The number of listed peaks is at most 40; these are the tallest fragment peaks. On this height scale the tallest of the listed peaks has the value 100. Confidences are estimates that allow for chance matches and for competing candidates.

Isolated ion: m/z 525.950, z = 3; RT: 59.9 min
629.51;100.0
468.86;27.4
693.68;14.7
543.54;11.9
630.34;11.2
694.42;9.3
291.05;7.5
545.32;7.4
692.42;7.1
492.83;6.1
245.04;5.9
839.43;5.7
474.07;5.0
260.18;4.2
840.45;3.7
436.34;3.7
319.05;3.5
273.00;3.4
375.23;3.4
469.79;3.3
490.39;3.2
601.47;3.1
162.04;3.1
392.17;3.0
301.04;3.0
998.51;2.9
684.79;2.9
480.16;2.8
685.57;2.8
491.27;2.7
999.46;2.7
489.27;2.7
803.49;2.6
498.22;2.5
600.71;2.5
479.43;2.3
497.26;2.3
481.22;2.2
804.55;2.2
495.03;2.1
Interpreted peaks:
  260.18 y2 +LK
  436.34 y7^2+
  492.83 y8^2+ +L
  543.54 y9^2+ +T
  629.51 y11^2+ +GD
  693.68 y12^2+ +E
  319.05 b2 +(ac)-FE
  301.04 b2-H2O
  162.04 a1
  291.05 a2
Candidates, best first:
1. (ac)-FEGDTLVNRIELK 0.80

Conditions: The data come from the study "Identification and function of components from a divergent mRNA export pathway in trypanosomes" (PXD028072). Material from Trypanosoma cruzi Dm28c was analysed. Conditions of this sample: strain: Dm28c; treatment: pull-down bait TcSub2. The protease here was trypsin. Spectrometer: LTQ Orbitrap XL ETD. MS2 resolution: low (0.5 m/z tolerance).